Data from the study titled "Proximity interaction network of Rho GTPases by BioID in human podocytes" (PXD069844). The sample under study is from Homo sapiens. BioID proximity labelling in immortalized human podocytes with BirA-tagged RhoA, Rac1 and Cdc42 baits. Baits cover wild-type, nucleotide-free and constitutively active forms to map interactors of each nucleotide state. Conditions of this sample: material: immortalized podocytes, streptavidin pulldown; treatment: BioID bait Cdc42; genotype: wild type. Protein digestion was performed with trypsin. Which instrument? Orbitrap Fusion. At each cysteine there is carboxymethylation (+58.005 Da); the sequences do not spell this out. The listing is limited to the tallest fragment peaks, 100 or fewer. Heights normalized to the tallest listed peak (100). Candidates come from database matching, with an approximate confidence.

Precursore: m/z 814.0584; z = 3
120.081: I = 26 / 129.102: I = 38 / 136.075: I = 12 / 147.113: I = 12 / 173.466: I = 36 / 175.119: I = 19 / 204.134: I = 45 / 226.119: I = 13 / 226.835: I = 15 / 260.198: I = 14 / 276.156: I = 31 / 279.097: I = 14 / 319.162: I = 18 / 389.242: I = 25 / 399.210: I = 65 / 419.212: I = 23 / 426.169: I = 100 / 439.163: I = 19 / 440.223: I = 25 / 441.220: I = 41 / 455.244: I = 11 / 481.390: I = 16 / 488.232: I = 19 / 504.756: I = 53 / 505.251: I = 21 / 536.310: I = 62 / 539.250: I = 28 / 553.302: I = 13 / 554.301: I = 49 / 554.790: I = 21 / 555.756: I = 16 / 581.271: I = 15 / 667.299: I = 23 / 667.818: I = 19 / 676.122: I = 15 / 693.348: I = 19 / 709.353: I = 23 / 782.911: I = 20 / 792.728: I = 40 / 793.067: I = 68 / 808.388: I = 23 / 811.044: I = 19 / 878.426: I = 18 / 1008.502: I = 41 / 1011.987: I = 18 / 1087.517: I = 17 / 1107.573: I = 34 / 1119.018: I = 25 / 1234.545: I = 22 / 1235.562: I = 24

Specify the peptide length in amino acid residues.
Number of residues: 21.

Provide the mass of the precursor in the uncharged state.
Using (m/z − 1.00728) × 3, the mass is 2439.153 Da.

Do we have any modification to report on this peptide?
Yes, report oxidation on M4 and deamidation on N19.

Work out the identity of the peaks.
ion	m/z
Imm-F	120.081
y1-H2O	129.102
Imm-Y	136.075
y1	147.113
y2	204.134
y3	319.162
y8++	488.232
b8++	504.756
int. M[+15.9949]IPF	505.251
y12++	667.299
b5	693.348
y6	709.353
precursor-CH4SO+++	792.728
precursor-CH4SO+++ isotope	793.067
precursor-NH3+++	808.388
b8	1008.502
b17++	1011.987
b9	1107.573
b19++	1119.018
y11	1234.545

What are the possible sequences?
{"FREM[+15.9949]IPFAVVGSDHEYQVN[+0.9840]GK": 0.99}